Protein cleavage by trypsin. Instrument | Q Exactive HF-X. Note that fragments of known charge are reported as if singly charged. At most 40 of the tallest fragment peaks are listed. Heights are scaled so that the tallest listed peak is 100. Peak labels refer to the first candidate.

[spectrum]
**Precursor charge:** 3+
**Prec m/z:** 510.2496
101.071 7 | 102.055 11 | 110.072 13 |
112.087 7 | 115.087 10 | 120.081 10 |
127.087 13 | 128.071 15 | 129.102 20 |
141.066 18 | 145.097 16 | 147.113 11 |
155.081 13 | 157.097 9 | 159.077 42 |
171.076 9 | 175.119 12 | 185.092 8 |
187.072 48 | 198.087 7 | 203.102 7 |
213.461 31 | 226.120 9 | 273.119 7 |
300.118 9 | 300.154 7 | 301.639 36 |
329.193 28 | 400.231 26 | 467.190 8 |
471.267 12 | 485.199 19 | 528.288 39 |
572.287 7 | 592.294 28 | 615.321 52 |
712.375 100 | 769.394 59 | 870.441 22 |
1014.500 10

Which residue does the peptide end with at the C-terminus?
Arginine, written R.

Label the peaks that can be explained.
y1 +R at 175.12 | y3 +GP at 329.19 | y4 +A at 400.23 | y5 +A at 471.27 | y6 +G at 528.29 | y7 +S at 615.32 | y8 +P at 712.38 | y9 +G at 769.39 | y10 +T at 870.44 | y12 +GS at 1014.50 | b2 +GE at 187.07 | b3 +I at 300.15 | a2 at 159.08 | int. GP-CO at 127.09 | int. GP at 155.08 | int. PS-CO at 157.10 | int. PS at 185.09 | int. AGP at 226.12 | int. GSAG at 273.12 | E immonium at 102.06 | R-NH3 immonium at 112.09

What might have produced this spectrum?
* GEIGSAGSTGPSGAAGPR	high, 99%

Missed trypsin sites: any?
No.

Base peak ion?
The signal at m/z 712.375 is annotated y8: the last 8 residues (PSGAAGPR), charge 1+.

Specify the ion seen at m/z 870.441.
m/z 870.441 is labelled y10, which refers to the last 10 residues (TGPSGAAGPR), charge 1+.